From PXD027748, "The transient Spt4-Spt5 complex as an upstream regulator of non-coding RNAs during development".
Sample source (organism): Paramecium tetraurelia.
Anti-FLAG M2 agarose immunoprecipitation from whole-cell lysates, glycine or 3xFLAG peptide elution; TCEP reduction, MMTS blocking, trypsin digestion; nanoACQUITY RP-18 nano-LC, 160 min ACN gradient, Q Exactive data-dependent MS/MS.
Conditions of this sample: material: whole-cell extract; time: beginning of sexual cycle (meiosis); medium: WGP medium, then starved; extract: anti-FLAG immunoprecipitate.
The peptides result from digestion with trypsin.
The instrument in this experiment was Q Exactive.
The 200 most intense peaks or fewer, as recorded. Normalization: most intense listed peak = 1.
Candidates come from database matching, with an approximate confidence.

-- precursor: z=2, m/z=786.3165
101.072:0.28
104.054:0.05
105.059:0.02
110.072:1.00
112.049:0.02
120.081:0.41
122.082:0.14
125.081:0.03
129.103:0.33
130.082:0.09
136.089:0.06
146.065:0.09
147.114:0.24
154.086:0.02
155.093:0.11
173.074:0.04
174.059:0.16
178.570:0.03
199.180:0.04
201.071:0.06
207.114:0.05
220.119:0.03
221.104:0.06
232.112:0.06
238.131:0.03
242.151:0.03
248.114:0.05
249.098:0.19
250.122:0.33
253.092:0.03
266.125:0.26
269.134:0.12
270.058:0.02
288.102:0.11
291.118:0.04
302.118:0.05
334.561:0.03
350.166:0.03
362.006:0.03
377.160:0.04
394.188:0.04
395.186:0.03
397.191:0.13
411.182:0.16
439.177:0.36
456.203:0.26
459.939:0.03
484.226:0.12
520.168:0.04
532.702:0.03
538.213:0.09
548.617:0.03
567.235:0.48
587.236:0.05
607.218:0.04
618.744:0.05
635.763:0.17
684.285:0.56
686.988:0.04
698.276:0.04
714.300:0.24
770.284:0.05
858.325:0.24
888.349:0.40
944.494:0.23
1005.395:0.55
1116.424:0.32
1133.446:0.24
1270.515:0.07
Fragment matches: [(147.114, "y1 +K"), (250.122, "y2 +C"), (397.191, "y3 +F"), (484.226, "y4 +S"), (587.236, "y5 +C"), (684.285, "y6 +P"), (858.325, "y8 +AC"), (1005.395, "y9 +F"), (1133.446, "y10 +Q"), (1270.515, "y11 +H"), (635.763, "y11 2+"), (174.059, "b1 +[Acetyl]-M"), (302.118, "b2 +Q"), (439.177, "b3 +H"), (567.235, "b4 +Q"), (714.300, "b5 +F"), (888.349, "b7 +AC"), (129.103, "y1-H2O"), (232.112, "y2-H2O"), (1116.424, "y10-NH3"), (146.065, "a1"), (411.182, "a3"), (173.074, "internal CP-CO"), (201.071, "internal CP"), (238.131, "internal QH-CO"), (266.125, "internal QH"), (288.102, "internal PCS"), (101.072, "immonium Q"), (104.054, "immonium M"), (110.072, "immonium H"), (120.081, "immonium F")]
First choice: [Acetyl]-MQHQFACPCSFCK
Estimated probability: 99%
Elemental formula: C67H98N18O18S4
Mass error: -0.3 ppm
Explained intensity: 77%
Cleavages seen: 11 of 12
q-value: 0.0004
Protein match: Uncharacterized protein (GSPATT00010783001, A0CUZ8)
Location: 1-13
Organism: Paramecium tetraurelia
Observed mass: 1570.618 Da
Stretches of unproven order: A6-C7